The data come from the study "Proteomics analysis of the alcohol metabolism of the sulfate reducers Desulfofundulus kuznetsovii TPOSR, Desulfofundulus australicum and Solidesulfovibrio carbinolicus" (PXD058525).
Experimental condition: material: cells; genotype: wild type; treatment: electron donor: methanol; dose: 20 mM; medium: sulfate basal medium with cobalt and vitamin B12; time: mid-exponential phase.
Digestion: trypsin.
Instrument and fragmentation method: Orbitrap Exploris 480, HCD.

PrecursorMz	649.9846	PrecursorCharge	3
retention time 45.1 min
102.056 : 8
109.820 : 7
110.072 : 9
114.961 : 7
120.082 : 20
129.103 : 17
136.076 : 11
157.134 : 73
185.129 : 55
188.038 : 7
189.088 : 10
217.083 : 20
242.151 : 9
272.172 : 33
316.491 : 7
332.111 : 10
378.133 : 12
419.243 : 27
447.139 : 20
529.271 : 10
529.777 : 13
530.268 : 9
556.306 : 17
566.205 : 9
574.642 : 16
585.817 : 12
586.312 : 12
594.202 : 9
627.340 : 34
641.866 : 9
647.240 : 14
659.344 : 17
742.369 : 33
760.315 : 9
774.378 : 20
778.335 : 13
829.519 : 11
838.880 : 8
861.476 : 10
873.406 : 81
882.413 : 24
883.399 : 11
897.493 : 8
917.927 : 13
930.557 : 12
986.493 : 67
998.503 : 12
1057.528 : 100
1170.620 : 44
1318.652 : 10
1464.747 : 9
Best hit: IASEDDFLALMDAHFPR
Match probability: 99%
Precursor mass error: +6.3 ppm
Explained intensity: 77%
Cleavages seen: 13 of 16
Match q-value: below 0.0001
Source protein: Thiamine-monophosphate kinase (thiL, A0A4P6HK76)
Precursor neutral mass: 1946.932 Da
What each peak is:
102.056 : 8 <imm E>
109.820 : 7 <none>
110.072 : 9 <imm H>
114.961 : 7 <none>
120.082 : 20 <imm F>
129.103 : 17 <none>
136.076 : 11 <none>
157.134 : 73 <a2>
185.129 : 55 <b2>
188.038 : 7 <none>
189.088 : 10 <int(SE-CO)>
217.083 : 20 <int(SE)>
242.151 : 9 <none>
272.172 : 33 <y2>
316.491 : 7 <none>
332.111 : 10 <int(SED)>
378.133 : 12 <int(DDF)>
419.243 : 27 <y3>
447.139 : 20 <int(SEDD)>
529.271 : 10 <y9²⁺>
529.777 : 13 <none>
530.268 : 9 <none>
556.306 : 17 <y4>
566.205 : 9 <none>
574.642 : 16 <none>
585.817 : 12 <y10²⁺>
586.312 : 12 <none>
594.202 : 9 <none>
627.340 : 34 <y5>
641.866 : 9 <none>
647.240 : 14 <none>
659.344 : 17 <y11²⁺>
742.369 : 33 <y6>
760.315 : 9 <b7-H2O>
774.378 : 20 <y13²⁺>
778.335 : 13 <b7>
829.519 : 11 <none>
838.880 : 8 <b15²⁺>
861.476 : 10 <none>
873.406 : 81 <y7>
882.413 : 24 <y15²⁺>
883.399 : 11 <none>
897.493 : 8 <none>
917.927 : 13 <y16²⁺>
930.557 : 12 <none>
986.493 : 67 <y8>
998.503 : 12 <none>
1057.528 : 100 <y9>
1170.620 : 44 <y10>
1318.652 : 10 <none>
1464.747 : 9 <none>